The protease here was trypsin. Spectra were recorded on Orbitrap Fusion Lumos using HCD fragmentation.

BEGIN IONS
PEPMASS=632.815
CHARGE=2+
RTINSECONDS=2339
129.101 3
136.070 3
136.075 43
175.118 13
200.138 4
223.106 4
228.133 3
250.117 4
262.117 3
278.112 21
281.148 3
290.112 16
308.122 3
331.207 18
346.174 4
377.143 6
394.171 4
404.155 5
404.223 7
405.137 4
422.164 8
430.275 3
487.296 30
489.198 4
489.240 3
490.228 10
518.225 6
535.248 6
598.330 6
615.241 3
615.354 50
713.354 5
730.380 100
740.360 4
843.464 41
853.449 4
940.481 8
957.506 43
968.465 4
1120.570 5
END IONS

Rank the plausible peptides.
GSYNIDQGVGVR
P(correct): 99%
Competing matches: none found

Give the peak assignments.
175.118 -> y1 +R, 331.207 -> y3 +GV, 430.275 -> y4 +V, 487.296 -> y5 +G, 615.354 -> y6 +Q, 730.380 -> y7 +D, 843.464 -> y8 +I, 957.506 -> y9 +N, 1120.570 -> y10 +Y, 308.122 -> b3 +GSY, 422.164 -> b4 +N, 535.248 -> b5 +I, 598.330 -> y6-NH3, 713.354 -> y7-NH3, 940.481 -> y9-NH3, 290.112 -> b3-H2O, 404.155 -> b4-H2O, 405.137 -> b4-NH3, 518.225 -> b5-NH3, 394.171 -> a4, 200.138 -> int. NI-CO, 228.133 -> int. NI, 250.117 -> int. YN-CO, 278.112 -> int. YN, 136.075 -> imm. Y

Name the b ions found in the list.
b3, b4 and b5.

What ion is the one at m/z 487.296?
Ion y5 is the peak at m/z 487.296: the last 5 residues (GVGVR), charge 1+.

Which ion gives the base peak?
The peak at m/z 730.380 is assigned to y7, which represents the last 7 residues (DQGVGVR), charge 1+.

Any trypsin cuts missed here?
Missed sites: 0.